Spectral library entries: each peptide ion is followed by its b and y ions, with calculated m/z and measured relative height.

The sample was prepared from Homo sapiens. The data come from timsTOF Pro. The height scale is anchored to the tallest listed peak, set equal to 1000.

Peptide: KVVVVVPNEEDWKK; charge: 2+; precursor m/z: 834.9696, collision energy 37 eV
327.239[735] [b3]
426.307[868] [b4]
461.287[723] [y3]
525.376[554] [b5]
576.314[422] [y4]
624.444[759] [b6]
834.399[603] [y6]
948.442[530] [y7]
1045.495[410] [y8]
1093.625[446] [b10]
1144.563[1000] [y9]
1208.652[241] [b11]
1243.632[301] [y10]
1342.700[434] [y11]
1394.731[807] [b12]
1441.769[675] [y12]
1522.826[518] [b13]
1540.837[120] [y13]

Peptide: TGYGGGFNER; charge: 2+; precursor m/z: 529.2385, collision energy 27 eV
304.162[156] [y2]
322.140[277] [b3]
379.161[418] [b4]
418.204[177] [y3]
565.273[411] [y4]
622.294[305] [y5]
679.316[1000] [y6]
736.337[908] [y7]
899.401[291] [y8]
956.422[369] [y9]

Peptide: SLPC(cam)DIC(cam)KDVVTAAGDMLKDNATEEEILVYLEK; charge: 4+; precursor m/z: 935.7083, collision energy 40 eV
201.123[112] [b2]
276.155[966] [y2]
389.239[899] [y3]
552.303[1000] [y4]
594.773[506] [b10^2]
632.837[303] [y10^2]
644.307[236] [b11^2]
651.371[405] [y5]
694.831[270] [b12^2]
730.350[573] [b13^2]
764.455[719] [y6]
794.379[337] [b15^2]
877.539[494] [y7]
897.462[584] [y15^2]
917.413[551] [b17^2]
974.443[551] [b8]
1006.582[259] [y8]
1077.038[292] [y18^2]
1089.470[225] [b9]
1095.516[798] [b20^2]
1105.548[540] [y19^2]
1135.625[461] [y9]
1141.067[719] [y20^2]
1152.537[686] [b21^2]
1176.586[225] [y21^2]
1188.056[303] [b22^2]
1188.539[393] [b10]
1227.109[281] [y22^2]
1264.667[270] [y10]
1287.607[101] [b11]
1365.715[596] [y11]
1367.622[101] [b25^2]
1432.143[112] [b26^2]
1665.822[112] [y14]

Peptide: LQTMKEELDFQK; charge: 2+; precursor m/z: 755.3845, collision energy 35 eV
242.150[355] [b2]
275.171[306] [y2]
343.198[484] [b3]
422.240[1000] [y3]
474.238[589] [b4]
537.267[145] [y4]
602.333[226] [b5]
650.351[395] [y5]
731.376[177] [b6]
779.393[436] [y6]
860.418[185] [b7]
908.436[73] [y7]
973.502[194] [b8]
1036.531[73] [y8]
1088.529[169] [b9]
1167.571[444] [y9]
1235.598[73] [b10]
1268.619[290] [y10]
1363.656[97] [b11]

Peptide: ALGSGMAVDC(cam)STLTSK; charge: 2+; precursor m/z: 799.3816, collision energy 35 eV
242.150[353] [b3]
329.182[160] [b4]
335.193[689] [y3]
386.203[445] [b5]
448.277[277] [y4]
517.244[689] [b6]
549.324[302] [y5]
588.281[294] [b7]
636.356[723] [y6]
687.349[1000] [b8]
796.387[378] [y7]
911.414[202] [y8]
1010.482[605] [y9]
1081.519[664] [y10]
1212.560[76] [y11]
1263.571[386] [b13]
1269.581[681] [y12]
1356.613[353] [y13]
1364.618[76] [b14]
1413.635[235] [y14]

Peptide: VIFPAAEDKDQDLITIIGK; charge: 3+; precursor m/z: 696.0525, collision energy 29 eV
360.228[375] [b3]
457.281[298] [b4]
531.350[106] [y5]
644.434[414] [y6]
679.880[798] [y12^2]
863.965[404] [y16^2]
937.499[1000] [y17^2]
1487.795[250] [y13]

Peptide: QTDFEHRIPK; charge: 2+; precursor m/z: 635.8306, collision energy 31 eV
513.351[971] [y4]
926.521[286] [y7]
1027.496[286] [b8]
1041.548[1000] [y8]
1142.595[600] [y9]

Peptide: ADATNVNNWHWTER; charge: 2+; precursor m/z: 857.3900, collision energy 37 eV
405.209[827] [y3]
473.199[1000] [b5]
572.267[391] [b6]
591.289[545] [y4]
686.310[436] [b7]
728.347[827] [y5]
914.427[82] [y6]
986.433[309] [b9]
1028.470[427] [y7]
1123.492[327] [b10]
1142.513[746] [y8]
1241.581[446] [y9]
1309.571[100] [b11]
1355.624[91] [y10]
1410.619[336] [b12]
1456.672[218] [y11]
1539.661[373] [b13]

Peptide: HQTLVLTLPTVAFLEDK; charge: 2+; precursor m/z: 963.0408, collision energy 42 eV
480.257[1000] [b4]
504.266[739] [y4]
906.541[761] [b8]
1019.541[587] [y9]
1233.672[870] [y11]
1663.942[457] [b15]

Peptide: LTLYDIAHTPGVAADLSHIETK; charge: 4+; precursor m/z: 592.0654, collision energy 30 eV
215.139[520] [b2]
377.203[844] [y3]
471.748[610] [y8^2]
490.287[584] [y4]
491.286[610] [b4]
563.301[156] [b10^2]
606.313[493] [b5]
627.346[1000] [y5]
669.357[675] [y13^2]
714.378[325] [y6]
719.880[909] [y14^2]
788.410[675] [y15^2]
823.928[428] [y16^2]
827.462[480] [y7]
942.489[312] [y8]
1013.526[117] [y9]
1019.516[493] [y19^2]
1028.541[117] [b9]
1084.563[493] [y10]
1240.653[545] [y12]
1337.706[961] [y13]

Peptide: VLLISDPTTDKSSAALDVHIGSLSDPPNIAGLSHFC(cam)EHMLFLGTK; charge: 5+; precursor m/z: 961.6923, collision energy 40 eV
326.244[984] [b3]
439.328[308] [b4]
641.387[646] [b6]
803.879[646] [y13^2]
888.932[1000] [y15^2]
924.450[908] [y16^2]
1075.560[615] [y9]
1086.540[154] [y19^2]
1135.066[600] [y20^2]
1235.591[446] [y10]
1236.096[800] [y22^2]
1268.661[354] [b25^2]
1270.689[400] [b12]
1317.187[308] [b26^2]
1364.665[677] [y25^2]
1421.207[815] [y26^2]

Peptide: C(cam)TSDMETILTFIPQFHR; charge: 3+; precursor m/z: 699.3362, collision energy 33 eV
342.682[959] [y5^2]
399.224[768] [y6^2]
459.246[374] [y3]
523.283[727] [y8^2]
587.305[444] [y4]
595.185[434] [b5]
684.358[1000] [y5]
724.228[485] [b6]
797.442[596] [y6]
825.275[455] [b7]
938.359[515] [b8]
944.510[344] [y7]
968.485[202] [y16^2]
1045.558[434] [y8]
1051.443[394] [b9]
1152.491[222] [b10]
1158.642[323] [y9]
1372.774[182] [y11]

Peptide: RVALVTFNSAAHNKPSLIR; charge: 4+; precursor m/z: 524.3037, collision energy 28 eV
288.203[112] [y2]
327.214[675] [b3]
440.298[925] [b4]
482.788[275] [y8^2]
488.319[550] [y4]
518.307[888] [y9^2]
539.366[475] [b5]
553.825[750] [y10^2]
585.372[663] [y5]
597.341[262] [y11^2]
640.414[763] [b6]
654.363[1000] [y12^2]
713.467[475] [y6]
727.897[862] [y13^2]
778.421[500] [y14^2]
787.482[900] [b7]
827.510[750] [y7]
884.497[363] [y16^2]
901.525[112] [b8]
964.569[300] [y8]
1106.643[125] [y10]